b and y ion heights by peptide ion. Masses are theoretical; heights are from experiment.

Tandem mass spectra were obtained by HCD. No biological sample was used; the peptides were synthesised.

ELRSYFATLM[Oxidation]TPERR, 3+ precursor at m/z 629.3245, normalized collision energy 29
1555.746,90[b13] 1081.568,60[b9]
968.484,130[b8] 867.436,100[b7]
856.427,70[b14²⁺] 805.398,30[y6]
796.399,60[b6] 744.369,140[y12²⁺]
700.853,70[y11²⁺] 658.363,70[y5]
649.330,50[b5] 619.322,170[y10²⁺]
614.805,10[b10²⁺] 557.315,150[y4]
545.787,70[y9²⁺] 541.287,50[b9²⁺]
510.269,50[y8²⁺] 486.267,10[b4]
484.745,50[b8²⁺] 459.745,30[y7²⁺]
434.222,30[b7²⁺] 403.203,40[y6²⁺]
399.235,60[b3] 398.703,10[b6²⁺]
331.220,50[y2] 329.685,80[y5²⁺]
279.161,180[y4²⁺] 243.134,10[b2]
175.119,250[y1] 166.114,999[y2²⁺]

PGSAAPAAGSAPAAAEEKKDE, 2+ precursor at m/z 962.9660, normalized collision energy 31
1612.781,50[y17] 1541.744,799[y16]
1534.750,40[b18] 1444.691,80[y15]
1406.655,60[b17] 1373.654,160[y14]
1302.617,270[y13] 1277.612,40[b16]
1245.596,80[y12] 1158.564,110[y11]
1148.569,30[b15] 1087.527,519[y10]
1077.532,60[b14] 1006.495,60[b13]
990.474,30[y9] 935.458,20[b12]
919.437,120[y8] 914.440,40[y20²⁺]
889.439,210[b20²⁺] 885.929,40[y19²⁺]
848.400,140[y7] 842.413,40[y18²⁺]
838.405,210[b11] 831.926,160[b19²⁺]
806.894,130[y17²⁺] 777.362,100[y6]
771.376,430[y16²⁺] 767.368,80[b10]
687.331,30[y14²⁺] 680.336,40[b9]
648.320,130[y5] 623.315,220[b8]
552.278,160[b7] 544.267,20[y10²⁺]
519.277,200[y4] 481.241,110[b6]
391.182,260[y3] 384.188,999[b5]
313.151,509[b4] 242.114,310[b3]
155.081,70[b2]

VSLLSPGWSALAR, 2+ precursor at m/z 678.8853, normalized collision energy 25
1170.663,20[y11] 1057.579,240[y10]
944.495,619[y9] 857.463,999[y8]
760.410,60[y7] 703.389,40[y6]
585.835,70[y11²⁺] 517.309,70[y5]
500.308,80[b5] 472.751,70[y9²⁺]
429.235,80[y8²⁺] 413.276,110[b4]
300.192,150[b3] 246.156,30[y2]
187.108,50[b2] 175.119,40[y1]

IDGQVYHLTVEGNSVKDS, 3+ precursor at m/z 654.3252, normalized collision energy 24
1285.638,20[y12] 1255.632,20[b11]
1148.579,30[y11] 1126.589,30[b10]
1035.495,70[y10] 1027.521,60[b9]
934.448,90[y9] 928.463,50[b17²⁺]
926.473,20[b8] 924.442,979[y17²⁺]
870.949,20[b16²⁺] 866.929,999[y16²⁺]
838.418,40[y15²⁺] 835.379,230[y8]
813.389,50[b7] 806.902,10[b15²⁺]
774.389,210[y14²⁺] 757.368,50[b14²⁺]
724.854,180[y13²⁺] 713.852,20[b13²⁺]
706.337,260[y7] 676.330,10[b6]
656.830,30[b12²⁺] 649.315,100[y6]
643.323,110[y12²⁺] 628.320,140[b11²⁺]
563.798,40[b10²⁺] 535.272,80[y5]
518.251,10[y10²⁺] 514.264,110[b9²⁺]
513.267,50[b5] 467.727,40[y9²⁺]
463.740,30[b8²⁺] 448.240,60[y4]
418.193,50[y8²⁺] 414.198,70[b4]
407.198,30[b7²⁺] 353.672,10[y7²⁺]
349.172,180[y3] 286.140,40[b3]
229.118,490[b2] 221.077,70[y2]
106.050,30[y1]

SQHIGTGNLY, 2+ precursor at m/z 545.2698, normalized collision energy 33
908.458,240[b9] 795.374,999[b8]
681.331,120[b7] 624.299,120[y6]
523.262,90[b5] 466.241,330[b4]
454.733,40[b9²⁺] 398.191,70[b8²⁺]
353.157,440[b3] 295.165,150[y2]
216.098,30[b2] 182.081,659[y1]

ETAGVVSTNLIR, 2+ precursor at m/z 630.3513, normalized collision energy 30
1029.605,190[y10] 958.568,260[y9]
901.547,110[y8] 802.478,999[y7]
703.410,669[y6] 616.378,140[y5]
557.293,10[b6] 515.330,40[y4]
458.225,80[b5] 401.287,20[y3]
359.156,110[b4] 302.135,30[b3]
288.203,40[y2] 231.098,70[b2]
175.119,110[y1]

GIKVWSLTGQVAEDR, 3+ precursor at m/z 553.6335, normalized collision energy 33
1075.538,10[y10] 1070.599,50[b10]
988.506,10[y9] 942.541,20[b9]
885.519,30[b8] 875.422,180[y8]
784.472,120[b7] 774.374,340[y7]
717.353,130[y6] 671.388,150[b6]
589.294,619[y5] 584.355,90[b5]
490.226,999[y4] 471.774,20[b9²⁺]
443.263,40[b8²⁺] 438.215,10[y8²⁺]
419.188,190[y3] 398.276,110[b4]
299.208,20[b3] 295.151,30[y5²⁺]
290.146,230[y2] 245.616,20[y4²⁺]
175.119,210[y1] 171.113,60[b2]

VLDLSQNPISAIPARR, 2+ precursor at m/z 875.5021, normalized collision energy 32
1575.885,45[b15] 980.600,136[y9]
770.404,45[b7] 769.426,91[y14²⁺]
711.912,999[y13²⁺] 655.370,91[y12²⁺]
547.825,91[y10²⁺] 499.310,136[y4]
490.804,91[y9²⁺] 328.187,272[b3]
213.160,45[b2] 175.119,227[y1]

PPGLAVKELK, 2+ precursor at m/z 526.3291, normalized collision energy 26
954.598,210[y9] 905.545,130[b9]
857.545,90[y8] 792.461,210[b8]
687.440,50[y6] 663.419,60[b7]
616.403,20[y5] 535.324,60[b6]
517.334,999[y4] 477.803,999[y9²⁺]
453.276,90[b9²⁺] 436.255,30[b5]
429.276,50[y8²⁺] 396.734,20[b8²⁺]
389.239,40[y3] 365.218,40[b4]
260.197,390[y2] 252.134,10[b3]
195.113,40[b2] 147.113,180[y1]

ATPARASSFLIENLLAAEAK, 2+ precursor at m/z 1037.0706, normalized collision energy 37
1855.991,160[b18] 1584.874,90[b15]
1471.790,390[b14] 1358.706,599[b13]
1244.663,579[b12] 1115.621,619[b11]
1071.604,120[y10] 1002.537,999[b10]
958.520,160[y9] 951.028,90[y18²⁺]
889.453,400[b9] 829.478,130[y8]
742.384,240[b8] 736.399,619[b14²⁺]
679.857,330[b13²⁺] 622.835,440[b12²⁺]
602.351,280[y6] 568.320,120[b6]
558.314,420[b11²⁺] 501.772,430[b10²⁺]
497.283,180[b5] 489.267,629[y5]
418.230,519[y4] 347.193,270[y3]
218.150,949[y2] 173.092,190[b2]
147.113,509[y1]

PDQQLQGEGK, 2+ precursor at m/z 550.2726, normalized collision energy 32
1002.485,999[y9] 887.458,443[y8]
759.400,350[y7] 710.347,175[b6]
631.341,700[y6] 518.257,422[y5]
469.204,412[b4] 390.198,711[y4]
341.146,556[b3] 213.087,628[b2]
204.134,773[y2] 147.113,453[y1]

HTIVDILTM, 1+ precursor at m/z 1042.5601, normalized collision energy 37
679.377,70[b6] 566.293,450[b5]
451.266,100[b4] 352.198,250[b3]
239.114,999[b2]

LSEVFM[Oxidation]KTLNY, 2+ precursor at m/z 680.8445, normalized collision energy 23
1247.598,100[y10] 1179.608,140[b10]
1160.566,180[y9] 1065.565,649[b9]
1031.523,360[y8] 952.481,240[b8]
932.455,999[y7] 851.433,80[b7]
785.386,300[y6] 723.338,140[b6]
638.351,250[y5] 624.302,140[y10²⁺]
590.308,669[b10²⁺] 580.786,180[y9²⁺]
576.303,170[b5] 533.286,60[b9²⁺]
516.265,70[y8²⁺] 510.256,40[y4]
476.744,70[b8²⁺] 466.731,70[y7²⁺]
429.234,390[b4] 409.208,80[y3]
330.166,420[b3] 296.124,749[y2]
201.123,260[b2] 182.081,190[y1]

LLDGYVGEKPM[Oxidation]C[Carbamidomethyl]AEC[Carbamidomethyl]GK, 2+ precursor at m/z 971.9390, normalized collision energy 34
1381.591,177[y12] 1282.522,693[y11]
1096.458,258[y9] 968.363,999[y8]
915.397,81[y16²⁺] 858.855,145[y15²⁺]
847.420,129[b8] 801.341,210[y14²⁺]
772.831,97[y13²⁺] 724.275,177[y6]
691.299,113[y12²⁺] 641.765,97[y11²⁺]
564.245,274[y5] 562.287,193[b5]
493.208,177[y4] 399.224,210[b4]
364.165,902[y3] 342.202,242[b3]
227.175,242[b2] 204.134,435[y2]
147.113,242[y1]